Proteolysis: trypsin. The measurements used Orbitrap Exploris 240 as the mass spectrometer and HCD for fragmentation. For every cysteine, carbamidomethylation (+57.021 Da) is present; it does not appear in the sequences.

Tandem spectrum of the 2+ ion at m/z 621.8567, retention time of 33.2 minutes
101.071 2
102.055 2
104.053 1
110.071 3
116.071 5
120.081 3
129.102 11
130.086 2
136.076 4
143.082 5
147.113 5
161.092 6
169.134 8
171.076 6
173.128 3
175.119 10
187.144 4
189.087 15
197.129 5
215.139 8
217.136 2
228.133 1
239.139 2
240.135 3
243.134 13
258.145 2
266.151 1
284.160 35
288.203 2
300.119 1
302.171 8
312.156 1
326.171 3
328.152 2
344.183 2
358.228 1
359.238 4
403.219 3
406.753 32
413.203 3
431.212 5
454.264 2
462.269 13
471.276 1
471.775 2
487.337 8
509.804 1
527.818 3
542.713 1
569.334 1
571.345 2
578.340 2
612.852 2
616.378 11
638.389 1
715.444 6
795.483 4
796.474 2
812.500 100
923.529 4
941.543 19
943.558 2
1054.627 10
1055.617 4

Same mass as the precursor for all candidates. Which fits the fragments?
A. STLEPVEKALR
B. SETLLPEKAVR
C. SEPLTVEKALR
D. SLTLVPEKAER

A - STLEPVEKALR. Ion matches (b and y): 17 for A, 5 for B, 8 for C and 5 for D.

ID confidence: 99%
Matched peaks: y7 = 812.500; b3-H2O = 284.160; y7 2+ = 406.753; y8 = 941.543; b2 = 189.087; internal LE = 243.134; y8-H2O 2+ = 462.269; y5 = 616.378; y9 = 1054.627; y1 = 175.119; b3 = 302.171; y4 = 487.337; internal PV-CO = 169.134; internal TL = 215.139; b2-H2O = 171.076; a2 = 161.092; y6 = 715.444; internal PV = 197.129; b4 = 431.212; y3 = 359.238; y8-H2O = 923.529; internal TL-CO = 187.144; internal EK-H2O = 240.135; b4-H2O = 413.203; y9 2+ = 527.818; internal EPV = 326.171; a4 = 403.219; immonium E = 102.055; parent-H2O 2+ = 612.852; y2 = 288.203; y10 2+ = 578.340; internal TLE = 344.183; internal EK = 258.145; internal PVEK = 454.264; y8 2+ M+1 = 471.775; internal PVEKAL = 638.389; y8 2+ = 471.276; y10-H2O 2+ = 569.334; y6 2+ = 358.228